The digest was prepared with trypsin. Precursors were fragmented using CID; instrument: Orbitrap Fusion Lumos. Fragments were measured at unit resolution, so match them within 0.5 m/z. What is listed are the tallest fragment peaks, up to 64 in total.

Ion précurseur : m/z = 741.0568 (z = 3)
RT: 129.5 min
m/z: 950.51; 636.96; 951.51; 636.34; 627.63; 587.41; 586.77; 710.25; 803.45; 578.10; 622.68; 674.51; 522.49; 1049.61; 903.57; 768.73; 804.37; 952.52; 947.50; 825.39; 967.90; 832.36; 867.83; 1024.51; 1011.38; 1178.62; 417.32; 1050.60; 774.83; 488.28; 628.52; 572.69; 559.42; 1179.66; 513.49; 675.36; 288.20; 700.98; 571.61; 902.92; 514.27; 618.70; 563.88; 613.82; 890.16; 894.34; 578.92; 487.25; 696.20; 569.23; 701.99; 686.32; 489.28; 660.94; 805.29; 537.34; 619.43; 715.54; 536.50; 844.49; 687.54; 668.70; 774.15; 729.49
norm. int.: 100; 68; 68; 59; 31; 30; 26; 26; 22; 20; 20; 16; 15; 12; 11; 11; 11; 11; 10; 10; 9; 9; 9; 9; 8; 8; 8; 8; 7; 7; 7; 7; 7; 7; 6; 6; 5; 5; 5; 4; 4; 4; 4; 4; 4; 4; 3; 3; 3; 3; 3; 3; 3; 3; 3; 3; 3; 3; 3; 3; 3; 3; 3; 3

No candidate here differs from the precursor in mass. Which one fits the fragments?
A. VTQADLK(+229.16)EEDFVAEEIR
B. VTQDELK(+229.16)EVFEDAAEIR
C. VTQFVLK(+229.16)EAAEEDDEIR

The answer is B.

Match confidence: 99%
Assignments: 288.20 (y2), 417.32 (y3), 488.28 (y4), 489.28 (y4+i), 522.49 (b7^2), 559.42 (y5), 578.10 (b8-18^2), 586.77 (b8^2), 627.63 (b9-18^2), 636.34 (b9^2), 674.51 (y6), 675.36 (y6+i), 686.32 (b6), 710.25 (b10^2), 768.73 (y11^2), 803.45 (y7), 804.37 (y7+i), 825.39 (y12^2), 832.36 (b12^2), 867.83 (b13^2), 902.92 (b14^2), 950.51 (y8), 951.51 (y8+i), 967.90 (b15^2), 1011.38 (y15^2), 1024.51 (b16^2), 1049.61 (y9), 1050.60 (y9+i), 1178.62 (y10), 1179.66 (y10+i)